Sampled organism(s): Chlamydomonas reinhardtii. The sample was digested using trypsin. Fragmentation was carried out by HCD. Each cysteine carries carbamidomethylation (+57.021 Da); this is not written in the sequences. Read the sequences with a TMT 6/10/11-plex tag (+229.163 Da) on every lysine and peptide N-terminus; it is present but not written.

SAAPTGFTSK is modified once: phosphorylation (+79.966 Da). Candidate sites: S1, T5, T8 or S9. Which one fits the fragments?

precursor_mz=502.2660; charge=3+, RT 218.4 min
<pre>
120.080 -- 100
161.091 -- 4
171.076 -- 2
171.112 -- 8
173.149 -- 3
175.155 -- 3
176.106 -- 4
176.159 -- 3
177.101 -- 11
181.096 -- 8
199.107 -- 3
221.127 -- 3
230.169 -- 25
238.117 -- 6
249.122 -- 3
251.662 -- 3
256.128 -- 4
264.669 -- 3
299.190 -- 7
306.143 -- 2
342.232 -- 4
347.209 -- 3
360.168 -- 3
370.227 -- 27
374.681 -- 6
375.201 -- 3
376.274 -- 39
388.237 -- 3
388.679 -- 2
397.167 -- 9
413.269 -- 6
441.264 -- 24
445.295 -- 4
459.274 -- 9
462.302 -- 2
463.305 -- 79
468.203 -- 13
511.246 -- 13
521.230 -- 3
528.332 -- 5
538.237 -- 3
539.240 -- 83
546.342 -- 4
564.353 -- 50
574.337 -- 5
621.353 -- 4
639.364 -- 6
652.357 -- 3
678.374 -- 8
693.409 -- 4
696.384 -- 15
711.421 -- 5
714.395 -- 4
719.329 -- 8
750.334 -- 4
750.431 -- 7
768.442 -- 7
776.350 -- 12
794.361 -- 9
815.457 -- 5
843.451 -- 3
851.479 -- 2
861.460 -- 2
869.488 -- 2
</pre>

Take b1 at 397.167, b2 at 468.203 and b3 at 539.240: this evidence fits S1 and not T5. b2 at 468.203, b3 at 539.240 and y3 at 564.353: consistent with S1, not with T8. Modification at S1 explains y2 at 463.305, b3 at 539.240 and y3 at 564.353; modification at S9 does not. The peptide is S[Phospho]AAPTGFTSK, with the modification on S1.

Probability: 99%
Peak annotations: imm F 120.080, int PT-CO 171.112, int PT-H2O 181.096, int PT 199.107, int FT-CO 221.127, whole tag 230.169, int PTG-H2O 238.117, int FT 249.122, int PTG 256.128, int TGF 306.143, y4-H2O²⁺ 347.209, b2-H3PO4 370.227, y1 376.274, b1 397.167, b3-H3PO4 441.264, y2-H2O 445.295, y2 463.305, b2 468.203, a3 511.246, b3-H2O 521.230, b3 539.240, y3-H2O 546.342, y3 564.353, b5-H3PO4 639.364, y4-H2O 693.409, b6-H3PO4 696.384, y4 711.421, b5-H2O 719.329, y5-H2O 750.431, y5 768.442, b6-H2O 776.350, b6 794.361, b7-H3PO4 843.451, y6-H2O 851.479, y6 869.488